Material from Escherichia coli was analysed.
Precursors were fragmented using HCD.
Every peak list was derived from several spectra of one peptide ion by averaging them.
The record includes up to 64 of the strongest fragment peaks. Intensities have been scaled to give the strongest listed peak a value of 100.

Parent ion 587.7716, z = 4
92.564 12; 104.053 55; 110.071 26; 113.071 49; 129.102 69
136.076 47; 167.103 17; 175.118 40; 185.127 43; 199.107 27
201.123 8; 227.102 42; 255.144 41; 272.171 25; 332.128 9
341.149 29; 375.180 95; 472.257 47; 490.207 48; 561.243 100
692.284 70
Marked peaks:
y1 +R 175.118
y2 +P 272.171
y3 +C 375.180
y4 +D 490.207
y5 +A 561.243
y6 +M 692.284
y2-NH3 255.144
a2 129.102
int. PE-CO 199.107
int. PE 227.102
M immonium 104.053
H immonium 110.071
Y immonium 136.076
Putative peptide: GVSYHEAKAETASPEVMADCPR
Estimated confidence: 0.90
Elemental formula: C98H154N28O35S2; Monoisotopic mass: 2347.0573 Da; Cleavages seen: 6 of 21; Source protein: Quinoprotein glucose dehydrogenase (gcd, P15877); Protein positions: 267-288; Taxon: Escherichia coli